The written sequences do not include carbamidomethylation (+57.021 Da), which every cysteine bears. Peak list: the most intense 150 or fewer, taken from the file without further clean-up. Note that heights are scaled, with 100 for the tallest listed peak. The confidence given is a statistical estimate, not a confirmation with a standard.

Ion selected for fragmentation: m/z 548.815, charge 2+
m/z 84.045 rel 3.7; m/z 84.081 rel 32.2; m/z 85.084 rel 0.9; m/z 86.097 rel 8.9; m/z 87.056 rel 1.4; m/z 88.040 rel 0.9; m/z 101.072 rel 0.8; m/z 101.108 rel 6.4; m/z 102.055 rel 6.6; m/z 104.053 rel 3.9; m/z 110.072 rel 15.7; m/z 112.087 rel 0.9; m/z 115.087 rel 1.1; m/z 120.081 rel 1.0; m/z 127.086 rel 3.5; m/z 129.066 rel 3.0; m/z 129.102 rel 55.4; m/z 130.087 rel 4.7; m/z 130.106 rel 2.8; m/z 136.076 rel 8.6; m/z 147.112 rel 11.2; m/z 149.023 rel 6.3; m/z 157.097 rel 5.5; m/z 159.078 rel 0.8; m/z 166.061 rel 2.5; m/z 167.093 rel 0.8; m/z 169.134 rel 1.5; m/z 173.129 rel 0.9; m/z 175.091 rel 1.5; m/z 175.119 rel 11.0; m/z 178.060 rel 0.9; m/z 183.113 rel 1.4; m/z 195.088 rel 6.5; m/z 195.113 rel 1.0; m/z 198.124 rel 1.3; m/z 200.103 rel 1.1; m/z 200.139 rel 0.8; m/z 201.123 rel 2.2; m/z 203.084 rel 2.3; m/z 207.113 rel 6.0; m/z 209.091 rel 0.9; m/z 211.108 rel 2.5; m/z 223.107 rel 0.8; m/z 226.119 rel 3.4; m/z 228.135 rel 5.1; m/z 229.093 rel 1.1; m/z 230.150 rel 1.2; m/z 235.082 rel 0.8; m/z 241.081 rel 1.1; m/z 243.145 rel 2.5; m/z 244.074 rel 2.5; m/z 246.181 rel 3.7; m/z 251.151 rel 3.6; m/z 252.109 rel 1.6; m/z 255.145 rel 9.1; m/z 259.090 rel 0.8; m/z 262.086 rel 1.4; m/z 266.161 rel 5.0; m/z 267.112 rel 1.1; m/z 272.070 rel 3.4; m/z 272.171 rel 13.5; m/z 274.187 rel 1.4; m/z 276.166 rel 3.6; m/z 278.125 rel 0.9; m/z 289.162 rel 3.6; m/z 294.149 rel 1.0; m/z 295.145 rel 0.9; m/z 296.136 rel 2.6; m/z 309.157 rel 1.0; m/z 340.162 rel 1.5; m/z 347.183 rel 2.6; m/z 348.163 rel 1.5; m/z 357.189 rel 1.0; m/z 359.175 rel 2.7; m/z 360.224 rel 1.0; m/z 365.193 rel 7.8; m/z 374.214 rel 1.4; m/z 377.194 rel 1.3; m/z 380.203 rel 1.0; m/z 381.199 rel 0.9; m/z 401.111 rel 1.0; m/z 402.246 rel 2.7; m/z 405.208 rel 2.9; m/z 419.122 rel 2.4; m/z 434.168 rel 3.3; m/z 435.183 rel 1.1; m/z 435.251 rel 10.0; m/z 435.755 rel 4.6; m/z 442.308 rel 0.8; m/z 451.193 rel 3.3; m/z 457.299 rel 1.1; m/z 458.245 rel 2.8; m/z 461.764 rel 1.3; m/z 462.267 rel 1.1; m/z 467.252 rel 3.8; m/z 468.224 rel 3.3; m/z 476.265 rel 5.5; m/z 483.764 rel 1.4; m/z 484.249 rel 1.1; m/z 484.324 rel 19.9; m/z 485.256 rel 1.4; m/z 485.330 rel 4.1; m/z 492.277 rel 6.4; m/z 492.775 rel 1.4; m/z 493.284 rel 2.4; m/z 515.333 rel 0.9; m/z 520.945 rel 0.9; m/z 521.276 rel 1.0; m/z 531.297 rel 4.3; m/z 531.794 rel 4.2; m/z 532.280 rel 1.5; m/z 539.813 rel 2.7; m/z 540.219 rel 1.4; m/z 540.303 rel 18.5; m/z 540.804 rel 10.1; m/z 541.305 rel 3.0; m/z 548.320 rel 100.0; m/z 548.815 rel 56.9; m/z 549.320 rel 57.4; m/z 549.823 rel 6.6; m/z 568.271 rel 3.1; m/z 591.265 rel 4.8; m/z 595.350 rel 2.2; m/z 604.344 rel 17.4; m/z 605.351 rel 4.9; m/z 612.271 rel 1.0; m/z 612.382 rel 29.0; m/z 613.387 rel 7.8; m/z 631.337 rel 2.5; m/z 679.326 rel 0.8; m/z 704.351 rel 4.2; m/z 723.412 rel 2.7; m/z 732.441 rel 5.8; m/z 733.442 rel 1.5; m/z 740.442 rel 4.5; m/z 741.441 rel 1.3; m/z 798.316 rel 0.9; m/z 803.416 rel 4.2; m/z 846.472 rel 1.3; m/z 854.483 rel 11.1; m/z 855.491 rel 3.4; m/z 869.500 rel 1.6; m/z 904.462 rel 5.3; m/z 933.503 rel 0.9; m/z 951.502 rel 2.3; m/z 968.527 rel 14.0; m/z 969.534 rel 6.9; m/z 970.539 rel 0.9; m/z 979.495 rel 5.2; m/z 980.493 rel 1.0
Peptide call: KNNQPLLNR - 0.99
Modified residues: none; Elemental formula: C46H81N17O14; Monoisotopic mass: 1095.6149 Da; Share of listed intensity explained: 39%; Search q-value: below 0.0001; Precursor neutral mass: 1095.615 Da
Fragment ions: 175.12 [y1], 289.16 [y2], 402.25 [y3], 515.33 [y4], 612.38 [y5], 740.44 [y6], 854.48 [y7], 968.53 [y8], 243.15 [b2], 357.19 [b3], 461.76 [b8^2], 595.35 [y5-17], 723.41 [y6-17], 951.50 [y8-17], 226.12 [b2-17], 340.16 [b3-17], 468.22 [b4-17], 101.11 [a1], 539.81 [p-18^2], 540.30 [p-17^2], 548.82 [p^2], 84.05 [immonium Q-17], 84.08 [immonium K-17], 86.10 [immonium L/I], 87.06 [immonium N], 101.07 [immonium Q], 112.09 [immonium R-17], 85.08 [immonium K-17 13C], 462.27 [b8^2 13C], 540.80 [p-17^2 13C], 541.31 [p-17^2 13C2], 549.32 [p^2 13C], 549.82 [p^2 13C2], 613.39 [y5 13C], 741.44 [y6 13C], 855.49 [y7 13C], 969.53 [y8 13C], 970.54 [y8 13C2]
Likely interfering peptide: LNHKPFNVK, 2+, precursor 548.82. Ions: 147.11 [y1], 228.14 [b2], 246.18 [y2], 360.22 [y3], 365.19 [b3], 604.34 [y5], 732.44 [y6], 869.50 [y7]

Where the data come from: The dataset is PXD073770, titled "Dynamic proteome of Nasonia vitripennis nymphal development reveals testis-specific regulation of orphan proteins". Species of origin: Nasonia vitripennis. Enzymatic digestion was performed using trypsin. Instrument: Q Exactive HF.